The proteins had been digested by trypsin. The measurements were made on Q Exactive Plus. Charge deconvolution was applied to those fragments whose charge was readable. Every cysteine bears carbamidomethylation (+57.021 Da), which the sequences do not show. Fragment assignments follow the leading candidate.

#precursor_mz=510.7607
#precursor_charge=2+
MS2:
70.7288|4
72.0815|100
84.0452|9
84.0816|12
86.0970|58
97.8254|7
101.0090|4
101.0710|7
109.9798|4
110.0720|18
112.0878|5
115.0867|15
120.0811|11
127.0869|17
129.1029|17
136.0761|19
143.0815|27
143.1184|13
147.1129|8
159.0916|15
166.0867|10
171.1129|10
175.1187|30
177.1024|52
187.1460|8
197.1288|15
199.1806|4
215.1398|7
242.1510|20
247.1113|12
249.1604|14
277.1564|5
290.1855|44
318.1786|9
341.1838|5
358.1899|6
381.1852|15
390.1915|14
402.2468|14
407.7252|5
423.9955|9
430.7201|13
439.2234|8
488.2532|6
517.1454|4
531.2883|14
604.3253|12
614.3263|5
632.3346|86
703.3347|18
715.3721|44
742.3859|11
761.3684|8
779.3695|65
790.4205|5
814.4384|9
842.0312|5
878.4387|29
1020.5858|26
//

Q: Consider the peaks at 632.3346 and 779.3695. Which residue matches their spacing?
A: gap=147.0349; residue=methionine (M) with oxidation; residue mass=147.0354

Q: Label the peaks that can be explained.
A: 72.0815 = imm(V); 632.3346 = y5; 779.3695 = y6; 86.0970 = imm(L/I); 715.3721 = y6-CH4SO; 175.1187 = y1; 878.4387 = y7; 143.0815 = b2; 242.1510 = b3; 381.1852 = y6-H2O++; 115.0867 = a2; 402.2468 = y3; 390.1915 = y6++; 531.2883 = y4; 430.7201 = y7-H2O++; 143.1184 = int. AV-CO; 247.1113 = int. VM[+15.9949]; 171.1129 = int. AV; 814.4384 = y7-CH4SO; 84.0452 = imm(E-H2O); 761.3684 = y6-H2O; 358.1899 = y6-CH4SO++; 614.3263 = y5-H2O; 112.0878 = imm(R-NH3)

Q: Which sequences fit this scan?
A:
* AAVM[+15.9949]TELNR (99%)

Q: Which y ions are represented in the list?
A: y1, y3, y4, y5, y6 and y7.